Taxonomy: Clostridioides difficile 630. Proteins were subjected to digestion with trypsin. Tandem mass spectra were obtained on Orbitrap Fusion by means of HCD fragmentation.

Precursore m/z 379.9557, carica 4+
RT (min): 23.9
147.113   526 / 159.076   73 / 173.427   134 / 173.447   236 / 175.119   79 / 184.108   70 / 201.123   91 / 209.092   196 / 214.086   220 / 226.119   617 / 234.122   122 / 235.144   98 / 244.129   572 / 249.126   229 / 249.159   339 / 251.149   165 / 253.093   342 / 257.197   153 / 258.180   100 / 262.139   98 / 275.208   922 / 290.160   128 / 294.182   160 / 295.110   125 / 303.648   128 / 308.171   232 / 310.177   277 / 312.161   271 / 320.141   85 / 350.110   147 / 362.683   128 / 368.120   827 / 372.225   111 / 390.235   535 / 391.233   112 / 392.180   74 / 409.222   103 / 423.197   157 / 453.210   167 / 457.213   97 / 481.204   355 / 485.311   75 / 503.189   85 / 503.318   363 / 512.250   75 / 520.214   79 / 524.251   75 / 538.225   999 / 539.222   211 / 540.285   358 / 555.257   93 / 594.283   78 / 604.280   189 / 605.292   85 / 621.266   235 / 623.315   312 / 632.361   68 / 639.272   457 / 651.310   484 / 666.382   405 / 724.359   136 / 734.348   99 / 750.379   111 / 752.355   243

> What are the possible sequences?
- TGIHDDIVYIDKK	near certain, 99%

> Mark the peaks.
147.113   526 y1 / 159.076   73 b2 / 173.427   134 unassigned / 173.447   236 unassigned / 175.119   79 unassigned / 184.108   70 unassigned / 201.123   91 unassigned / 209.092   196 unassigned / 214.086   220 unassigned / 226.119   617 unassigned / 234.122   122 unassigned / 235.144   98 unassigned / 244.129   572 unassigned / 249.126   229 unassigned / 249.159   339 unassigned / 251.149   165 unassigned / 253.093   342 unassigned / 257.197   153 y2-18 / 258.180   100 y2-17 / 262.139   98 unassigned / 275.208   922 y2 / 290.160   128 unassigned / 294.182   160 unassigned / 295.110   125 unassigned / 303.648   128 unassigned / 308.171   232 internal-GIH / 310.177   277 unassigned / 312.161   271 unassigned / 320.141   85 b6^2+ / 350.110   147 unassigned / 362.683   128 unassigned / 368.120   827 internal-HDD / 372.225   111 y3-18 / 390.235   535 y3 / 391.233   112 unassigned / 392.180   74 internal-YID / 409.222   103 b4 / 423.197   157 internal-GIHD / 453.210   167 unassigned / 457.213   97 unassigned / 481.204   355 internal-IHDD / 485.311   75 y4-18 / 503.189   85 unassigned / 503.318   363 y4 / 512.250   75 unassigned / 520.214   79 unassigned / 524.251   75 b5 / 538.225   999 unassigned / 539.222   211 unassigned / 540.285   358 unassigned / 555.257   93 unassigned / 594.283   78 unassigned / 604.280   189 unassigned / 605.292   85 unassigned / 621.266   235 b6-18 / 623.315   312 unassigned / 632.361   68 unassigned / 639.272   457 b6 / 651.310   484 unassigned / 666.382   405 y5 / 724.359   136 a7 / 734.348   99 b7-18 / 750.379   111 unassigned / 752.355   243 b7

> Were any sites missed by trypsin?
Missed after K12; count 1.

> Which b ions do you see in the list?
b2, b4, b5, b6 and b7.